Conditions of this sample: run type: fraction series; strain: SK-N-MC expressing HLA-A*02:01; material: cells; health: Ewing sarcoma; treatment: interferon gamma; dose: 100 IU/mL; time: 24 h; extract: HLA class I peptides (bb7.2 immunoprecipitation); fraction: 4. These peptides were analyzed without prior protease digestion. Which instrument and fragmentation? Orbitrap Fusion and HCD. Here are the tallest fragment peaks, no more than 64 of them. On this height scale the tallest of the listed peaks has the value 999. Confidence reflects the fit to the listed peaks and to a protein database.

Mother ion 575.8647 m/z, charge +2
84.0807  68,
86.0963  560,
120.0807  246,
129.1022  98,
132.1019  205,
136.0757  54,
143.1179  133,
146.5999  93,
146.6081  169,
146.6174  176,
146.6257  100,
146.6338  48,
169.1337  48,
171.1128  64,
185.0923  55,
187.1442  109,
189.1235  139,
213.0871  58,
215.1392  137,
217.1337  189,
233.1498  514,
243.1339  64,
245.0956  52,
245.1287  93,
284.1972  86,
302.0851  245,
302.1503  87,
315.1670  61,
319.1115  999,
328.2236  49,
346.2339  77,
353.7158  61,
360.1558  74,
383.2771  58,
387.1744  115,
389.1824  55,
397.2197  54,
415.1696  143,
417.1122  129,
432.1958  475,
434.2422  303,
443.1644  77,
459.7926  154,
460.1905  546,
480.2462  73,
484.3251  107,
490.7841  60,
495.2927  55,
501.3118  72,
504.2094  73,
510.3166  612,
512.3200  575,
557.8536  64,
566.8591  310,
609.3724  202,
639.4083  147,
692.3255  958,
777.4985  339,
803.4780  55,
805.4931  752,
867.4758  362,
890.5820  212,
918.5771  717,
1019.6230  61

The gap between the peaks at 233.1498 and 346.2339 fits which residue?
The gap comes to 113.0841. The residue that fits is leucine or isoleucine (L/I), residue mass 113.0841.

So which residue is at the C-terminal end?
Residue: leucine or isoleucine (L/I).

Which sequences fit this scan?
RLLEPPVLTL
Match confidence: 99%

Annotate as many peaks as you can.
805.4931 is b7, 918.5771 is b8, 510.3166 is b9 2+, 512.3200 is b4, 86.0963 is immonium L/I, 233.1498 is y2, 777.4985 is a7, 566.8591 is parent-H2O 2+, 890.5820 is a8, 132.1019 is y1, 609.3724 is b5, 459.7926 is b8 2+, 639.4083 is y6, 215.1392 is y2-H2O, 484.3251 is a4, 346.2339 is y3, 501.3118 is b9-H2O 2+, 243.1339 is internal LE, 1019.6230 is b9, 353.7158 is b6 2+, 383.2771 is b3, 495.2927 is b4-NH3, 328.2236 is y3-H2O

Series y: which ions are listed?
y1, y2, y3 and y6.

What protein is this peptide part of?
Transcription initiation factor TFIID subunit 1 (TAF1, P21675), residues 514 to 523.